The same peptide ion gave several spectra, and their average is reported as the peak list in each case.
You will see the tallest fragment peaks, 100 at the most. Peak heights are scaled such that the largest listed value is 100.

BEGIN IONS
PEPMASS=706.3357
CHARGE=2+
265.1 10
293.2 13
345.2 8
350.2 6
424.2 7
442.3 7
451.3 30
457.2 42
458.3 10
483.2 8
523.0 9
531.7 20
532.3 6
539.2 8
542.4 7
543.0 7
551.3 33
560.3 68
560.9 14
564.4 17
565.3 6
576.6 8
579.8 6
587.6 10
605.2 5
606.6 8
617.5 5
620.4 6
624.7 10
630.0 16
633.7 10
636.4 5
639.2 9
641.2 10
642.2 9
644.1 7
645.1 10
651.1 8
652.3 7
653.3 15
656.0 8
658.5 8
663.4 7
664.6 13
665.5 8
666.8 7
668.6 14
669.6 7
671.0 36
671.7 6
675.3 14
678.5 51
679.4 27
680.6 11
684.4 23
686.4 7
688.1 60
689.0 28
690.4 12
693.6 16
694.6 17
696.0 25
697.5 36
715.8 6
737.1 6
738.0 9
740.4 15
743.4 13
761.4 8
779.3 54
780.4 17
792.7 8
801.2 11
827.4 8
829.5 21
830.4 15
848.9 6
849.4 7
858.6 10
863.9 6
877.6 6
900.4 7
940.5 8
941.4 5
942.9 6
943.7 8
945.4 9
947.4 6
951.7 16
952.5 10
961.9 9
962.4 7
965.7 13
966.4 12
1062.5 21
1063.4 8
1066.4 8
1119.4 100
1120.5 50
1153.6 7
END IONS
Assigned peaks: {"y3": 451.3, "y4": 564.4, "y5": 678.5, "y6": 779.3, "y8": 1062.5, "y9": 1119.4, "y9^2": 560.3, "b2": 293.2, "b3": 350.2, "y6-H2O": 761.4, "y7-H2O": 947.4, "a2": 265.1, "prec-H2O^2": 697.5, "y4+i": 565.3, "y5+i": 679.4, "y6+i": 780.4, "y8+i": 1063.4, "y9+i": 1120.5}
Call: YEGPWTNLFER [99%]
Modifications: none
Source protein: Uncharacterized protein C4B3.18 (SPCC4B3.18, Q9USK7)
Protein positions: 99-109
Taxon: Schizosaccharomyces pombe

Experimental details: The sample comes from Schizosaccharomyces pombe. Precursors were fragmented using CID. Fragment tolerance: 0.5 m/z.